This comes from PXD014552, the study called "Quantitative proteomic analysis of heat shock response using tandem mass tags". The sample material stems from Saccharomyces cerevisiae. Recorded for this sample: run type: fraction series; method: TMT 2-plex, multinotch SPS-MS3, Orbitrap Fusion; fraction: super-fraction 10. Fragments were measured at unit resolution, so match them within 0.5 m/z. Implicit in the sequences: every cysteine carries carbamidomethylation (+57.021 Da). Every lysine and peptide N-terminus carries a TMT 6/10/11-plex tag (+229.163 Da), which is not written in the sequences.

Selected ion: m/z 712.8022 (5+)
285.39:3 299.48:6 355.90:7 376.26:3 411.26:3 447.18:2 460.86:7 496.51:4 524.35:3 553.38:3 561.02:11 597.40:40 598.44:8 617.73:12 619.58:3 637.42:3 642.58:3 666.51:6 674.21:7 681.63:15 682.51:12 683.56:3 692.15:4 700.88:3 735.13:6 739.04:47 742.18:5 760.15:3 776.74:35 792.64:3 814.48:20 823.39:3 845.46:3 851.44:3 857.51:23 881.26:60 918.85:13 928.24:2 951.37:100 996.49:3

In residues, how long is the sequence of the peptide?
A total of 23 residues.

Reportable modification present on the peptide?
No modification to report.

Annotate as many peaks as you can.
355.90 is b4^2; 376.26 is y1; 460.86 is b6^2; 561.02 is b8^2; 597.40 is b3; 598.44 is b3+i; 617.73 is b9^2; 681.63 is y11^3; 739.04 is y13^3; 760.15 is b12^2; 776.74 is y14^3; 814.48 is y15^3; 857.51 is y16^3; 881.26 is y17^3; 918.85 is y18^3; 996.49 is y6

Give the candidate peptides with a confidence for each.
ETHIPLAEILGDTKDKDAFCELK [99%]